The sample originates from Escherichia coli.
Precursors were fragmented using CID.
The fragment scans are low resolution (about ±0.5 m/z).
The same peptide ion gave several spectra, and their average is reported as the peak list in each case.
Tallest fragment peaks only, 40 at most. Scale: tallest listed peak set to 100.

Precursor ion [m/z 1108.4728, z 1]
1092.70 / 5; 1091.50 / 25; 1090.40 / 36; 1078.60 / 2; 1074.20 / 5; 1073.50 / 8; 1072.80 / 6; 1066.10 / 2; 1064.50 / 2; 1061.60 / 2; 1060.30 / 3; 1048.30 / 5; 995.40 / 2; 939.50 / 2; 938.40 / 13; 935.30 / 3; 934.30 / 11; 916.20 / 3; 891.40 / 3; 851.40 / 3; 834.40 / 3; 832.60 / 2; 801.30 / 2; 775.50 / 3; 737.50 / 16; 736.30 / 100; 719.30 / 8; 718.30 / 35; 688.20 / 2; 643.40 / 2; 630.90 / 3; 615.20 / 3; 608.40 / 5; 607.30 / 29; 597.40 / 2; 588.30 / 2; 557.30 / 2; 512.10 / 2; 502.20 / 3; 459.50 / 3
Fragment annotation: y4 (607.30) | y5 +E (736.30) | y7 +SD (938.40) | y8 +G (995.40) | b8 (934.30) | y5-H2O (718.30) | b7-H2O (801.30) | prec-H2O (1090.40) | y4 iso1 (608.40) | y5-H2O iso1 (719.30) | b8 iso1 (935.30) | y7 iso1 (939.50)
Putative peptide: IGSDEMWDR
Confidence: 99%
PTMs: none
Elemental formula: C46H69N13O17S
Monoisotopic mass: 1107.4655 Da
Intensity explained: 66%
Bonds covered: 5 of 8
From protein: Threonine--tRNA ligase (thrS, P0A8M3)
Residues: 428-436